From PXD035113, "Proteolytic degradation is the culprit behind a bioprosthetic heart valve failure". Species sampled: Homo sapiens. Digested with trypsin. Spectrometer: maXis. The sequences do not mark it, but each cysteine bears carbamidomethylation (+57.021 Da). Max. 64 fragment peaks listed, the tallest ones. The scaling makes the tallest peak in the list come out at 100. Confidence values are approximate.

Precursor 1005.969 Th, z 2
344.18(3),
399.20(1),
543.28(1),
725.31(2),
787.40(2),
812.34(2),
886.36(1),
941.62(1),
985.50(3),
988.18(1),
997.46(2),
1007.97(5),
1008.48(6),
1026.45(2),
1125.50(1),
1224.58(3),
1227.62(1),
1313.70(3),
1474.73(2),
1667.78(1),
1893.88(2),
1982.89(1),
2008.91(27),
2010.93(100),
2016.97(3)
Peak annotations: {"344.18": "y3", "725.31": "y6", "812.34": "y7", "1026.45": "y9", "1125.50": "y10", "1224.58": "y11", "985.50": "b9", "1667.78": "b15", "1893.88": "b17", "997.46": "precursor-NH3++"}
Rank 1: TPEVTCVVVDVSHEDPEV (prob. 90%)
Modifications: only the fixed ones
Monoisotopic mass: 2009.9252 Da
Explained intensity: 12%
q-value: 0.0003
Precursor neutral mass: 2009.923 Da
Order not shown by the fragments: T1-V7, D10-V11, H13-D15, P16-E17